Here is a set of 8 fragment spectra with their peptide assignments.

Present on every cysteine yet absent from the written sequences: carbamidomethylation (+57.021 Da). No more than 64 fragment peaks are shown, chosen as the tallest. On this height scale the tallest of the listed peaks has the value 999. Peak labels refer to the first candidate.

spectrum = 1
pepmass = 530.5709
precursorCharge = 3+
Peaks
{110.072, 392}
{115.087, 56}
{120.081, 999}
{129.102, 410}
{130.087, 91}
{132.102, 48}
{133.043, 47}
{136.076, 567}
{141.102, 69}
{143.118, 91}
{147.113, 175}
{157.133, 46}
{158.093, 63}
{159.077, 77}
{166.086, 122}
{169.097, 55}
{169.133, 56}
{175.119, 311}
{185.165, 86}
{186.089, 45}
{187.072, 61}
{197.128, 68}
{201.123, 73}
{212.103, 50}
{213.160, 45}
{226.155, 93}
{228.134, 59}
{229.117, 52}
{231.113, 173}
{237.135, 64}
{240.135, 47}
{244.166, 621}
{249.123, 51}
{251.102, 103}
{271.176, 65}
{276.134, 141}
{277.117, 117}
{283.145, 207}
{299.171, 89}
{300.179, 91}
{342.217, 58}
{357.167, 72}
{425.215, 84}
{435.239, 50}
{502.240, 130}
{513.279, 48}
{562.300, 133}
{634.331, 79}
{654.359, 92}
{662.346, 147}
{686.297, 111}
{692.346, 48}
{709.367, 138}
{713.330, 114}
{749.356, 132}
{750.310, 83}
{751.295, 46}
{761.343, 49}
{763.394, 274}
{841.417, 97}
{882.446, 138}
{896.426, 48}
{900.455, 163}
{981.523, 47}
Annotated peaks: [(120.081, "Imm-F"), (129.102, "y1-H2O"), (130.087, "y1-NH3"), (136.076, "Imm-Y"), (147.113, "y1"), (226.155, "y2-H2O"), (244.166, "y2"), (342.217, "b3"), (562.300, "b5"), (686.297, "y6-CH4SO"), (692.346, "b6-NH3"), (709.367, "b6")]
Possible peptides:
* KNVYGFMDEM(+15.99)DPK [85%]
* KNVYGFM(+15.99)DEMDPK [15%]
These differ only in where the modification sits.
Intensity explained: 41%; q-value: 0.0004; Residues whose order the peaks leave open: K1-V3, Y4-G5, M7-D11

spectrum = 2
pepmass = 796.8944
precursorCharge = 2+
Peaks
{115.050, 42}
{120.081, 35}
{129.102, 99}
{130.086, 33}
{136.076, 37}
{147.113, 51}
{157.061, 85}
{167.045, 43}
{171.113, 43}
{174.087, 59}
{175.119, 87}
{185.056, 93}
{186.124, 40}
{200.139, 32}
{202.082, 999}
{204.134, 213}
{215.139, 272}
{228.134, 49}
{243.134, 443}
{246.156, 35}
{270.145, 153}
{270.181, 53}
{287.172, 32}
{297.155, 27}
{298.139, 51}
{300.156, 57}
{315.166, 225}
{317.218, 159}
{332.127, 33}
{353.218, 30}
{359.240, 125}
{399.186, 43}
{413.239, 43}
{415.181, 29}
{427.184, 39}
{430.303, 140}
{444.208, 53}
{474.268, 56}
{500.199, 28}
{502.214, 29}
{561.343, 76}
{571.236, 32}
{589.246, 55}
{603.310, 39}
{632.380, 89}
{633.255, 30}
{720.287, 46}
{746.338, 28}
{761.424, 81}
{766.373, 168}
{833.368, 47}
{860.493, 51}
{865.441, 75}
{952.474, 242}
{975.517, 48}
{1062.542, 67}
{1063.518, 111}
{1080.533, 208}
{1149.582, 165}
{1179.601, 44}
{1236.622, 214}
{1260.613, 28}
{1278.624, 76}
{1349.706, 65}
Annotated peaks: [(129.102, "y1-H2O"), (130.086, "y1-NH3"), (147.113, "y1"), (171.113, "internal LG"), (174.087, "a2"), (185.056, "b2-NH3"), (186.124, "y2-H2O"), (200.139, "internal NL-CO"), (202.082, "b2"), (204.134, "y2"), (215.139, "internal LE-CO"), (228.134, "internal NL"), (243.134, "internal LE"), (287.172, "a3"), (297.155, "b3-H2O"), (298.139, "b3-NH3"), (300.156, "internal VEA"), (315.166, "b3"), (317.218, "y3"), (332.127, "internal EAM"), (415.181, "internal DVEA"), (427.184, "b4-NH3"), (430.303, "y4"), (444.208, "b4"), (561.343, "y5"), (632.380, "y6"), (761.424, "y7"), (860.493, "y8"), (975.517, "y9"), (1062.542, "y10"), (1149.582, "y11"), (1260.613, "y12-H2O"), (1278.624, "y12")]
Possible peptides:
* SNLESSDVEAMLLGK [99%]
Intensity explained: 63%; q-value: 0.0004; Residues whose order the peaks leave open: S1-N2

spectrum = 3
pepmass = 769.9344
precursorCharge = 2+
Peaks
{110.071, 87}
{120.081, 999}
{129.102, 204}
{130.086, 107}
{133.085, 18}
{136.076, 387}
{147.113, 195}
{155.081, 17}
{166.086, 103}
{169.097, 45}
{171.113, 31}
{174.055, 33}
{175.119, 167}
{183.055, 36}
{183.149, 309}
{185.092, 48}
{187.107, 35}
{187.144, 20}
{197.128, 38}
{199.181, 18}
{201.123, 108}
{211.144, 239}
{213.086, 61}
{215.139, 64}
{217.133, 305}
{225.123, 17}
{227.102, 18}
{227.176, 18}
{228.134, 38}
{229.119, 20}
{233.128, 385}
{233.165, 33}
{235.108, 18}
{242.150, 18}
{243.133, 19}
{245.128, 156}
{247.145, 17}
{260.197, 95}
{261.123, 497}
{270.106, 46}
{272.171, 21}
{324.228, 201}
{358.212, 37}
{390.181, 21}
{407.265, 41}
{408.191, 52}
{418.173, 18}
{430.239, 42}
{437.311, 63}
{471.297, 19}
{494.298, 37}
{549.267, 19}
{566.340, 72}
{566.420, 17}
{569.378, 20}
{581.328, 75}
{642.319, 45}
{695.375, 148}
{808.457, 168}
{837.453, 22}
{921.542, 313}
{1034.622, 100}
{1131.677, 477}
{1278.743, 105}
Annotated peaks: [(120.081, "Imm-F"), (129.102, "y1-H2O"), (130.086, "y1-NH3"), (136.076, "Imm-Y"), (147.113, "y1"), (183.149, "internal PI-CO"), (199.181, "internal IL-CO"), (211.144, "internal PI"), (217.133, "internal PF-CO"), (227.176, "internal IL"), (228.134, "internal IN"), (233.128, "a2"), (235.108, "internal SF"), (245.128, "internal PF"), (260.197, "y2"), (261.123, "b2"), (324.228, "internal PIL"), (358.212, "internal FPI"), (390.181, "b3-H2O"), (407.265, "y3"), (408.191, "b3"), (437.311, "internal PILI"), (471.297, "internal FPIL"), (494.298, "y4"), (566.340, "y10++"), (581.328, "y5"), (695.375, "y6"), (808.457, "y7"), (921.542, "y8"), (1034.622, "y9"), (1131.677, "y10"), (1278.743, "y11")]
Possible peptides:
* YPFPILINSSFLK [99%]
Intensity explained: 82%; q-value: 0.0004; Residues whose order the peaks leave open: Y1-P2

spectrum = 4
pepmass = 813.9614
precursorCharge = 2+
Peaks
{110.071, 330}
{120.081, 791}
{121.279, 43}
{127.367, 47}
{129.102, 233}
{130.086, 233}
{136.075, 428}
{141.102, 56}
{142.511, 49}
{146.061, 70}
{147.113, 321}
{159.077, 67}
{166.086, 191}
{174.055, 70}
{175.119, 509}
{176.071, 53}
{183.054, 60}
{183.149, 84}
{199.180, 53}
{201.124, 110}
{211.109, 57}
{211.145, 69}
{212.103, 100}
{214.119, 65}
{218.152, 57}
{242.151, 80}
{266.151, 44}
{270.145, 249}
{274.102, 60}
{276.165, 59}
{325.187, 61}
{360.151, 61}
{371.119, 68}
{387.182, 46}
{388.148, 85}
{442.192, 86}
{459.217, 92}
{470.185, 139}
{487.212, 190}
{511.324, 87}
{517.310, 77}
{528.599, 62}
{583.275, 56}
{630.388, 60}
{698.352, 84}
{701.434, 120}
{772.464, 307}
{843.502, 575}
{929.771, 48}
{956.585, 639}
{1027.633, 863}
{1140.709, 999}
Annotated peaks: [(159.077, "b2"), (175.119, "y1"), (214.119, "internal NV"), (274.102, "b3"), (360.151, "a4"), (371.119, "b4-NH3"), (388.148, "b4"), (459.217, "a5"), (470.185, "b5-NH3"), (487.212, "b5"), (517.310, "y5"), (583.275, "b6-NH3"), (630.388, "y6"), (701.434, "y7"), (772.464, "y8"), (843.502, "y9"), (956.585, "y10"), (1027.633, "y11"), (1140.709, "y12")]
Possible peptides:
* TGDNVLALAAALLASAR [99%]
Intensity explained: 53%; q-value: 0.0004; Residues whose order the peaks leave open: T1-G2, L13-A16

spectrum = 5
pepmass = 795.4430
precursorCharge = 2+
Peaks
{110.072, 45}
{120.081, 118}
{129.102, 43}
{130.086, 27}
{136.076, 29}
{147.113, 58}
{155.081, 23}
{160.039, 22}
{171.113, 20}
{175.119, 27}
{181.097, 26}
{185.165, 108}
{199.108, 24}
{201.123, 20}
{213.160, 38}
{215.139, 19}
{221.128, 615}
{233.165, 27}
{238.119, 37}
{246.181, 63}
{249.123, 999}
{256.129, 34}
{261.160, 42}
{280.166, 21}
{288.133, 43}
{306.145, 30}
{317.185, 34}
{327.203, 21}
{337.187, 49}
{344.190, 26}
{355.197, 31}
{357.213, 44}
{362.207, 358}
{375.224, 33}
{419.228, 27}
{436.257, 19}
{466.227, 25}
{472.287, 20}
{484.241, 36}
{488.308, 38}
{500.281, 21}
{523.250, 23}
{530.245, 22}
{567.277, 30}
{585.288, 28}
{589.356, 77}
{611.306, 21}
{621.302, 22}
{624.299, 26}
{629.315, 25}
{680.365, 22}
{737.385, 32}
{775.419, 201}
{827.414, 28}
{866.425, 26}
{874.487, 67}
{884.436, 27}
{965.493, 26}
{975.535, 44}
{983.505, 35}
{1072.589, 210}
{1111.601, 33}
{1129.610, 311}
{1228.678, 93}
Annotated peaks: [(120.081, "Imm-F"), (129.102, "y1-H2O"), (130.086, "y1-NH3"), (147.113, "y1"), (155.081, "internal GP"), (171.113, "internal PT-CO"), (181.097, "internal PT-H2O"), (185.165, "internal LV-CO"), (199.108, "internal PT"), (201.123, "internal TV"), (213.160, "internal LV"), (215.139, "internal TI"), (221.128, "a2"), (233.165, "internal FL-CO"), (238.119, "internal GPT-H2O"), (246.181, "y2"), (249.123, "b2"), (256.129, "internal GPT"), (261.160, "internal FL"), (355.197, "internal VGPT"), (357.213, "y3-H2O"), (362.207, "b3"), (375.224, "y3"), (484.241, "internal PTVGE"), (488.308, "y4"), (585.288, "internal PTVGET"), (589.356, "y5"), (775.419, "y7"), (874.487, "y8"), (975.535, "y9"), (1072.589, "y10"), (1111.601, "y11-H2O"), (1129.610, "y11"), (1228.678, "y12")]
Possible peptides:
* TFLVGPTVGETIEVK [99%]
Intensity explained: 83%; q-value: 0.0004; Residues whose order the peaks leave open: T1-F2, G9-E10

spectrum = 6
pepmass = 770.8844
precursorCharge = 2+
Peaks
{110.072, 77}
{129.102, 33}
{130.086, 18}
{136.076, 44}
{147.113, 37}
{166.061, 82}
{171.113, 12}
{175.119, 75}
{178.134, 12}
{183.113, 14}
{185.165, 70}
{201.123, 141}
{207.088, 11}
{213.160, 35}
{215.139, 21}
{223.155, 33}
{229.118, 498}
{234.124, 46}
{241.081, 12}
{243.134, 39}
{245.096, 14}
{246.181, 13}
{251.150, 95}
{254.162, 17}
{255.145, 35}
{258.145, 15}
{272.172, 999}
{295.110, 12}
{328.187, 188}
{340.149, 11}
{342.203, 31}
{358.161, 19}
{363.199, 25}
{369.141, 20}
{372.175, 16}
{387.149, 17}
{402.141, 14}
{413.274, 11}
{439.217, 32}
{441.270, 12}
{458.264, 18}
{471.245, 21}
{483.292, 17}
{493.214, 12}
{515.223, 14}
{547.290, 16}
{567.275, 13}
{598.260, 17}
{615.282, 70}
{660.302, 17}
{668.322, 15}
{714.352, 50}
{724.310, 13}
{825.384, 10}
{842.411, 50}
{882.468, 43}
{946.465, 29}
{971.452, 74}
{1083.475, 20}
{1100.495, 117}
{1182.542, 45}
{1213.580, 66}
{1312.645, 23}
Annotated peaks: [(175.119, "y1"), (185.165, "internal VI-CO"), (201.123, "a2"), (213.160, "internal VI"), (215.139, "internal IE-CO"), (229.118, "b2"), (243.134, "internal IE"), (254.162, "y2-H2O"), (255.145, "y2-NH3"), (272.172, "y2"), (328.187, "b3"), (342.203, "internal EVI"), (369.141, "internal EEQ-H2O"), (372.175, "internal IEE"), (387.149, "internal EEQ"), (413.274, "a4"), (441.270, "b4"), (471.245, "internal EVIE"), (598.260, "y5-NH3"), (615.282, "y5"), (714.352, "y6"), (825.384, "y7-NH3"), (842.411, "y7"), (971.452, "y8"), (1083.475, "y9-NH3"), (1100.495, "y9"), (1213.580, "y10"), (1312.645, "y11")]
Possible peptides:
* VEVIEEQVNNDPR [99%]
Intensity explained: 75%; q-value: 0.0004; Residues whose order the peaks leave open: V1-E2, N9-D11

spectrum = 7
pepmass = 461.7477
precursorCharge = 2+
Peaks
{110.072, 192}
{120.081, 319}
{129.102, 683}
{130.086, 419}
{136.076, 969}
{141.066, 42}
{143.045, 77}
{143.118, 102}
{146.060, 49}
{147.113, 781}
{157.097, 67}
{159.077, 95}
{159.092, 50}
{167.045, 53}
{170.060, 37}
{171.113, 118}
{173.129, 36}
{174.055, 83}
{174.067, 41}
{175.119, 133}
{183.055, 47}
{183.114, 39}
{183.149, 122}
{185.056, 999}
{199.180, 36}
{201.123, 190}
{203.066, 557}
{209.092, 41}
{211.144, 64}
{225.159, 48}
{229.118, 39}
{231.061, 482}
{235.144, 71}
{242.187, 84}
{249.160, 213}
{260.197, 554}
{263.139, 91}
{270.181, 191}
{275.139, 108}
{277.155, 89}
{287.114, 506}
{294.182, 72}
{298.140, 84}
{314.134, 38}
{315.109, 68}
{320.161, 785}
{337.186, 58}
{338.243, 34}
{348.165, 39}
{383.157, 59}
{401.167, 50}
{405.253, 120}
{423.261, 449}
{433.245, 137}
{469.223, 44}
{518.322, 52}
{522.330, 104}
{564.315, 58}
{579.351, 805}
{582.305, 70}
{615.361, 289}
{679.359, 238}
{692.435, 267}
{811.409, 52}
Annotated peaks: [(129.102, "y1-H2O"), (130.086, "y1-NH3"), (136.076, "Imm-Y"), (143.118, "internal LG-CO"), (147.113, "y1"), (157.097, "internal GV"), (171.113, "internal LG"), (201.123, "internal DL-CO"), (203.066, "a2"), (229.118, "internal DL"), (231.061, "b2"), (235.144, "internal VY-CO"), (242.187, "y2-H2O"), (249.160, "internal YL-CO"), (260.197, "y2"), (263.139, "internal VY"), (270.181, "internal LGV"), (277.155, "internal YL"), (320.161, "internal GVY"), (383.157, "b4-H2O"), (401.167, "b4"), (405.253, "y3-H2O"), (423.261, "y3"), (433.245, "internal LGVY"), (522.330, "y4"), (579.351, "y5"), (692.435, "y6")]
Possible peptides:
* DDLGVYLK [99%]
Intensity explained: 66%; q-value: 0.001; Residues whose order the peaks leave open: none

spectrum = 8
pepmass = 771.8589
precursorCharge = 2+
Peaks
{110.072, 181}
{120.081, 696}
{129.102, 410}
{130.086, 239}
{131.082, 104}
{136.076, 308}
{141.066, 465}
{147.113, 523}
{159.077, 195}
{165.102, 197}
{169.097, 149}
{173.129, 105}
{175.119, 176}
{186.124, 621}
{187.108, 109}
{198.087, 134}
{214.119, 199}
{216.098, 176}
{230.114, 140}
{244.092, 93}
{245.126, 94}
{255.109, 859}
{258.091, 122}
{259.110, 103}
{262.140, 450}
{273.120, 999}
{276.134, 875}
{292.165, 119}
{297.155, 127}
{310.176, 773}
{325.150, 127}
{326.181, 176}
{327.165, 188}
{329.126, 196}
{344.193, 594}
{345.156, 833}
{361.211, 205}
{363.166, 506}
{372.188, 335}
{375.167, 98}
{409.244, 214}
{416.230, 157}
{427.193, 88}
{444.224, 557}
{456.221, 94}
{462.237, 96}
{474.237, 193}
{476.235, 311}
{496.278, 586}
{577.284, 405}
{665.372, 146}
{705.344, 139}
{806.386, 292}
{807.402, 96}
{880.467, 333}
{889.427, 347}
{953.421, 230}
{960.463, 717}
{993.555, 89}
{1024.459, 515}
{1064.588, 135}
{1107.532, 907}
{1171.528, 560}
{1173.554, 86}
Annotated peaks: [(120.081, "Imm-F"), (129.102, "y1-H2O"), (130.086, "y1-NH3"), (131.082, "a2"), (141.066, "b2-H2O"), (147.113, "y1"), (159.077, "b2"), (245.126, "a3"), (255.109, "b3-H2O"), (262.140, "y2"), (273.120, "b3"), (344.193, "a4"), (361.211, "y3"), (372.188, "b4"), (462.237, "internal TNVF"), (476.235, "y4"), (577.284, "y5"), (705.344, "y6"), (806.386, "y7"), (889.427, "y8-CH4SO"), (953.421, "y8"), (960.463, "y9-CH4SO"), (1024.459, "y9"), (1107.532, "y10-CH4SO"), (1171.528, "y10")]
Possible peptides:
* GTNVFAM(+15.99)TQTDVDK [99%]
Intensity explained: 53%; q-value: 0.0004; Residues whose order the peaks leave open: G1-T2

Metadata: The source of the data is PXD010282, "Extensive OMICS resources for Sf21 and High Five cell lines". The study covers Spodoptera frugiperda and Trichoplusia ni. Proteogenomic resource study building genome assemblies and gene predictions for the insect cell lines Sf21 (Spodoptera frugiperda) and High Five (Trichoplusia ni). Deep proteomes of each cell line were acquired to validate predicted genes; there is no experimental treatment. Peptides were generated by digestion with trypsin. The peak lists were processed by MaxQuant, which moves fragments of known charge to their 1+ m/z.